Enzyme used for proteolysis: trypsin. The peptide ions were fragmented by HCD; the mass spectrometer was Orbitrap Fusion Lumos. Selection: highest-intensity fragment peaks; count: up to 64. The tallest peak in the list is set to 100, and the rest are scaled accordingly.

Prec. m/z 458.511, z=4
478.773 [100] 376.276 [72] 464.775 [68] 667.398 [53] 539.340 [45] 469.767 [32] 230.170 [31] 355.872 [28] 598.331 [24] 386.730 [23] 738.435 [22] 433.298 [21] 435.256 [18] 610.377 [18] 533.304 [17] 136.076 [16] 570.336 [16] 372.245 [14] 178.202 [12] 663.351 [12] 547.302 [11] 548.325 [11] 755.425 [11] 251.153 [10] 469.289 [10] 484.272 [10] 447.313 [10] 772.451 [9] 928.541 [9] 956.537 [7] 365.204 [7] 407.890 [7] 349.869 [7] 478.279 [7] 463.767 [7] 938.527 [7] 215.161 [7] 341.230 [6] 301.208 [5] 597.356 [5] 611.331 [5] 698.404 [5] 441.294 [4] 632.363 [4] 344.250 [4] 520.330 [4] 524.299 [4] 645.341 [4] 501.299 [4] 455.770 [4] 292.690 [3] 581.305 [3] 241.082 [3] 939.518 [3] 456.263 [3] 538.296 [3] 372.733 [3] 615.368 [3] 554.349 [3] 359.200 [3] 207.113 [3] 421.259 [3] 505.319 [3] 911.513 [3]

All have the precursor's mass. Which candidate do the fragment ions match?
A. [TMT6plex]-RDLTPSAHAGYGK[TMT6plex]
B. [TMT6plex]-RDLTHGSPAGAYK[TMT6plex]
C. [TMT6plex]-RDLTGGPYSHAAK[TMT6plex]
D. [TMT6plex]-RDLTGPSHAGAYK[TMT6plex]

D. Compare the matched b and y ions: 4 for A, 11 for B, 7 for C and 16 for D.

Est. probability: 99%
What each peak is:
- b7++, 478.773
- y1+, 376.276
- y4+, 667.398
- y2+, 539.340
- b7-H2O++, 469.767
- whole tag, 230.170
- b5++, 386.730
- y5+, 738.435
- b6++, 435.256
- y3+, 610.377
- Y immonium, 136.076
- b8++, 547.302
- b5-NH3+, 755.425
- b2++, 251.153
- b2-NH3+, 484.272
- b5+, 772.451
- a7+, 928.541
- b7+, 956.537
- b8+++, 365.204
- b10+++, 407.890
- b7-H2O+, 938.527
- b3-NH3+, 597.356
- b10++, 611.331
- b4-NH3+, 698.404
- b2+, 501.299
- b7-NH3+, 939.518
- b8-H2O++, 538.296